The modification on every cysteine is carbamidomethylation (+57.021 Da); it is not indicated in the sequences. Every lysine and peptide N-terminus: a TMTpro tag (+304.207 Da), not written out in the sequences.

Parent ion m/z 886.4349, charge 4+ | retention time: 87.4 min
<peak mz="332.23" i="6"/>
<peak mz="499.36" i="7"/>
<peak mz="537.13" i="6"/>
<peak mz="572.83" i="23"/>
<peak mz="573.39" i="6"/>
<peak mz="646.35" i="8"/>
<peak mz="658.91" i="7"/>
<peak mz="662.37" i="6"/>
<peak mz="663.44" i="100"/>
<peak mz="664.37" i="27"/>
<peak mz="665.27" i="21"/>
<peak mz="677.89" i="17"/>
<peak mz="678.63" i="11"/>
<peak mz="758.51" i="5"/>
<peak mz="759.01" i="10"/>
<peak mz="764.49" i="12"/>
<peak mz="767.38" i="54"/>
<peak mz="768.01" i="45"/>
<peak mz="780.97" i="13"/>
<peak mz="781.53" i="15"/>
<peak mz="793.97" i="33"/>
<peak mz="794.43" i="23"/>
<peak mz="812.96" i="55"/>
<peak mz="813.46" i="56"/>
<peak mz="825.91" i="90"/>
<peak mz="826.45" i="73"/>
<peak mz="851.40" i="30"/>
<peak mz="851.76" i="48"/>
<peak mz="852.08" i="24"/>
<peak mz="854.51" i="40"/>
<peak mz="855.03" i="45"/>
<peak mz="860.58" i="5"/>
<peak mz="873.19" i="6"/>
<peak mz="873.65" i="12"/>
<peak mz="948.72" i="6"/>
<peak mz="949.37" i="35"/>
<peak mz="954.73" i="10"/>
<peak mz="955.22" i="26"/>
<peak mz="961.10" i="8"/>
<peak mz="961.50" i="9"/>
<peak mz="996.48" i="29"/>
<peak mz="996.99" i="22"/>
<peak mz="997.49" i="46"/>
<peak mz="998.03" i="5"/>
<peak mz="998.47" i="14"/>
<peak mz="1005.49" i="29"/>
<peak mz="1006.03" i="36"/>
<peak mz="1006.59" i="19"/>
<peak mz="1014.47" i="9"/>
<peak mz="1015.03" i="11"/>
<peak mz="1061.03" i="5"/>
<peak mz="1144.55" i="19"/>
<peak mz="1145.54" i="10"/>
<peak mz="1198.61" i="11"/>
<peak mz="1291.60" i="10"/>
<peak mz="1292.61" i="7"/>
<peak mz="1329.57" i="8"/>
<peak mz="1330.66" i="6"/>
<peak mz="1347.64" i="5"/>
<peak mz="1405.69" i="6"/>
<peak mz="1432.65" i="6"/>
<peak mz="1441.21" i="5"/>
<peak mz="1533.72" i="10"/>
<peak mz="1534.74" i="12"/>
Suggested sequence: SDDDFIFFNQPSGPGVTYQSGGGTTPDK (probable)
Mods: only the fixed ones
Elemental formula: C145[13C]14H234N34[15N]4O53
Calculated monoisotopic mass: 3541.7135 Da
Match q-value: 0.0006
Protein: Tellurium resistance protein TerD (KY5_1814, A0A291Q5E9)
Residues: 42-69
Precursor neutral mass: 3541.710 Da
Order not fixed by the main ion series: S1-I6, P11-V16, T17-T24, P26-K28
Peak assignments:
663.44 → y3
767.38 → b10++
997.49 → b6
1005.49 → y18++ or b16-H2O++
996.48 → y18-H2O++
664.37 → y3 iso1
572.83 → b7++
1144.55 → b7
764.49 → y4
1145.54 → b7 iso1
1533.72 → b10
1291.60 → b8
1014.47 → b16++
961.50 → y7-H2O
499.36 → b6++
1292.61 → b8 iso1
332.23 → y3++
1405.69 → b9
758.51 → y12++

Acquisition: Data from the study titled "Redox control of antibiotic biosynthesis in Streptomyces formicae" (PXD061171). Taxonomy: Streptomyces formicae. Peptides were generated by digestion with trypsin. Peptides were fragmented with CID and the spectra were recorded on Orbitrap Eclipse. Fragments were measured at unit resolution, so match them within 0.5 m/z.